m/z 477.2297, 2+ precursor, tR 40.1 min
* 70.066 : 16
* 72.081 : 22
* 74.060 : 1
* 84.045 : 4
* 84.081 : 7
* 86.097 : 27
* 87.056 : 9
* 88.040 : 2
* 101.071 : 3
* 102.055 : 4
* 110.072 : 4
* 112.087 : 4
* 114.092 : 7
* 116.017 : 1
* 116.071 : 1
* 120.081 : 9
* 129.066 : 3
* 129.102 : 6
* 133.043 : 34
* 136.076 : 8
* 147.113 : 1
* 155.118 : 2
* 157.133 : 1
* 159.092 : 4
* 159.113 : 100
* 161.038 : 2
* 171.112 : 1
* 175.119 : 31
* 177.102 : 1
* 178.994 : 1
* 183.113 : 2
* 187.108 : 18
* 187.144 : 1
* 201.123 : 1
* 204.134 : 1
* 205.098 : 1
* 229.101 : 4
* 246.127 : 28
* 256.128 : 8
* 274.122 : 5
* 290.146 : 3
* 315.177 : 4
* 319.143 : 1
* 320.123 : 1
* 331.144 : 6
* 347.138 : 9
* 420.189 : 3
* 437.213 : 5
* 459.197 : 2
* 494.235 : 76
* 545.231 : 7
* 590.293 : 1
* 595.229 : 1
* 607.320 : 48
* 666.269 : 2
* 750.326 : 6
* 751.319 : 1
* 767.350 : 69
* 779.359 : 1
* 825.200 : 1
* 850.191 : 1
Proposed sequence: SVC(cam)LGFDR
Confidence: almost certain, 99%
Modifications: carbamidomethylation on C3
Chemical formula: C40H64N12O13S
Backbone bonds with an ion: 6 of 7
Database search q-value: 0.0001
From protein: Acetyl-CoA acetyltransferase, cytosolic (A0A5K4F2Y1)
Residues: 107-114
Precursor neutral mass: 952.445 Da
Peaks accounted for:
- imm. V, 72.081
- imm. L/I, 86.097
- imm. D, 88.040
- imm. R-NH3, 112.087
- imm. F, 120.081
- imm. C(cam), 133.043
- a_2, 159.113
- internal LG, 171.112
- y_1, 175.119
- internal GF-CO, 177.102
- b_2, 187.108
- internal GF, 205.098
- internal C(cam)L-CO, 246.127
- internal C(cam)L, 274.122
- y_2, 290.146
- a_3, 319.143
- internal GFD, 320.123
- internal C(cam)LG, 331.144
- b_3, 347.138
- y_3-NH3, 420.189
- y_3, 437.213
- y_4, 494.235
- y_5-NH3, 590.293
- y_5, 607.320
- y_6-NH3, 750.326
- y_6, 767.350

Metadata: Organism of origin: Schistosoma mansoni. Sample details: material: esophageal fragment; time: adult, 45 days after mouse infection. Proteolysis: trypsin.